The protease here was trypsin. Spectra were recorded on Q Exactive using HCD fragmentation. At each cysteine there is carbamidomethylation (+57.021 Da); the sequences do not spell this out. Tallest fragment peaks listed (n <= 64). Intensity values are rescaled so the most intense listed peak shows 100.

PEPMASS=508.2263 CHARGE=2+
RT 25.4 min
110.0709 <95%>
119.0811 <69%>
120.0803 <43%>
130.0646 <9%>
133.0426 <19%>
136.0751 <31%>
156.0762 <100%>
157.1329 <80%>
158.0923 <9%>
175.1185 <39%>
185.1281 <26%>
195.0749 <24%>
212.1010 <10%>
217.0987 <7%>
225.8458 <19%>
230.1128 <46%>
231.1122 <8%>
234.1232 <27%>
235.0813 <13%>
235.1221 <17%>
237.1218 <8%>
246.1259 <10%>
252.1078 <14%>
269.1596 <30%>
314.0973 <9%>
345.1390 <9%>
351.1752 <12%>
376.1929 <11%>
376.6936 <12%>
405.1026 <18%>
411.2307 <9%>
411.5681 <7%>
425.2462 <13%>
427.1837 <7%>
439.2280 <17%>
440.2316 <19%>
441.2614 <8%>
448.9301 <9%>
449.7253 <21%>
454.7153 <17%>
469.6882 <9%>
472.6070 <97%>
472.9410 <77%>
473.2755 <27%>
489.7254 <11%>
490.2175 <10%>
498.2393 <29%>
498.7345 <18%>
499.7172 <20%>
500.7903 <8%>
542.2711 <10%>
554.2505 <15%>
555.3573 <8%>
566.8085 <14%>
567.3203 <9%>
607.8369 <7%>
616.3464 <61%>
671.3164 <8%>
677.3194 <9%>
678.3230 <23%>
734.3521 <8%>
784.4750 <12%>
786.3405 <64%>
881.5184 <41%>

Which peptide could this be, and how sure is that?
TQDECILH - 98%

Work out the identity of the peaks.
110.0709 = immonium H; 133.0426 = immonium C(cam); 156.0762 = y1; 212.1010 = b2-18; 230.1128 = b2; 269.1596 = y2; 345.1390 = b3; 405.1026 = internal DEC; 499.7172 = precursor-17^2; 542.2711 = y4; 671.3164 = y5; 786.3405 = y6

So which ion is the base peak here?
m/z 156.0762 is assigned as y1, that is, the last residue (H), charge 1+.

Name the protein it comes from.
SWI/SNF complex subunit SMARCC1 (SMARCC1, Q92922), residues 653 to 660; it is shared, with other genes numbering 1.

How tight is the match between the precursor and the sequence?
Error -5.9 ppm vs. calculated m/z 508.2293.